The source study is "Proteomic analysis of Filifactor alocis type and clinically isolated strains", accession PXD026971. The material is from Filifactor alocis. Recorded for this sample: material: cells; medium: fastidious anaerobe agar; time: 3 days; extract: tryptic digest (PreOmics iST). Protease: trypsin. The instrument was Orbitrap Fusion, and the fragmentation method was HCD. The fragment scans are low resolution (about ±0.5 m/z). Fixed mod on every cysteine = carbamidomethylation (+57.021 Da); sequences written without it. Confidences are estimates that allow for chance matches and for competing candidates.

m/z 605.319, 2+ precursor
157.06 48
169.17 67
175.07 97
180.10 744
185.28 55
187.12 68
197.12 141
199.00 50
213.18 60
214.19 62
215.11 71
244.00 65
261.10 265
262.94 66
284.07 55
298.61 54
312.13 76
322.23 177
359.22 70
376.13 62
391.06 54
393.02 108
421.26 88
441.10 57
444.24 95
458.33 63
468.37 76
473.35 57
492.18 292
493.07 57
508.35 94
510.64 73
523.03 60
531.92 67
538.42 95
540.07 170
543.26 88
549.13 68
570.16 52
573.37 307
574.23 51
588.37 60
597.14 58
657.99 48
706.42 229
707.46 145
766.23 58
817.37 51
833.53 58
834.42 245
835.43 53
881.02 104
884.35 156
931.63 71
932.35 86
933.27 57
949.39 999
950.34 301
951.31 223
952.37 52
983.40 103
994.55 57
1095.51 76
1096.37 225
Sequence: IM[Oxidation]DQTIAVFR
Reliability: very strong, 99%
Molecular formula: C53H88N14O16S
Observed mass: 1208.623 Da
Stretches of unproven order: T5-I6
Peak annotations: 157.06 [y1-18] | 175.07 [y1] | 261.10 [b2] | 322.23 [y2] | 376.13 [b3] | 421.26 [y3] | 492.18 [y4] | 493.07 [y4 iso1] | 706.42 [y6] | 817.37 [y7-17] | 834.42 [y7] | 835.43 [y7 iso1] | 932.35 [y8-17] | 933.27 [y8-17 iso1] | 949.39 [y8] | 950.34 [y8 iso1] | 1096.37 [y9]